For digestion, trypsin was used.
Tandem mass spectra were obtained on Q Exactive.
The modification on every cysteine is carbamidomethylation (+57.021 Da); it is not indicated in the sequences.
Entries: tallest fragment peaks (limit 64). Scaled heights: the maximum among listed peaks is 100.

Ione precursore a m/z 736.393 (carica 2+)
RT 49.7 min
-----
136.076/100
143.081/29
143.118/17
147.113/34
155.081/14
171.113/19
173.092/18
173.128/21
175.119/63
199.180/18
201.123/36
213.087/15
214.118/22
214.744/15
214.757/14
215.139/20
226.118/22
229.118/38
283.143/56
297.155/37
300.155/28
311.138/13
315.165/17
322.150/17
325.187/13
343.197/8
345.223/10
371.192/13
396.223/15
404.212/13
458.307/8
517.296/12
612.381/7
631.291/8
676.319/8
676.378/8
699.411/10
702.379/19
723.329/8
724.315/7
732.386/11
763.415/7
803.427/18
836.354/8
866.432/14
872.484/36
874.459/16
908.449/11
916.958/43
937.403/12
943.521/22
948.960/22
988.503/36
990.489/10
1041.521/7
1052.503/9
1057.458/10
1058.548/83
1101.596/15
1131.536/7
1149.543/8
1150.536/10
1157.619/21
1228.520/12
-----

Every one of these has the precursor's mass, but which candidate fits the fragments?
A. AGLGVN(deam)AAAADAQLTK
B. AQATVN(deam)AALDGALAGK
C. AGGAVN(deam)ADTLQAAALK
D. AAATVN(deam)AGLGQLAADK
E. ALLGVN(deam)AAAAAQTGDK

Final answer: D, AAATVN(deam)AGLGQLAADK.

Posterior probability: 0.99
Peak annotations:
m/z 147.113: y1
m/z 404.212: y4
m/z 517.296: y5
m/z 702.379: y7
m/z 872.484: y9
m/z 943.521: y10
m/z 1058.548: y11
m/z 1157.619: y12
m/z 143.081: b2
m/z 214.118: b3
m/z 315.165: b4
m/z 1041.521: y11-NH3
m/z 297.155: b4-H2O
m/z 396.223: b5-H2O
m/z 343.197: int(AATV)
m/z 371.192: int(LAAD)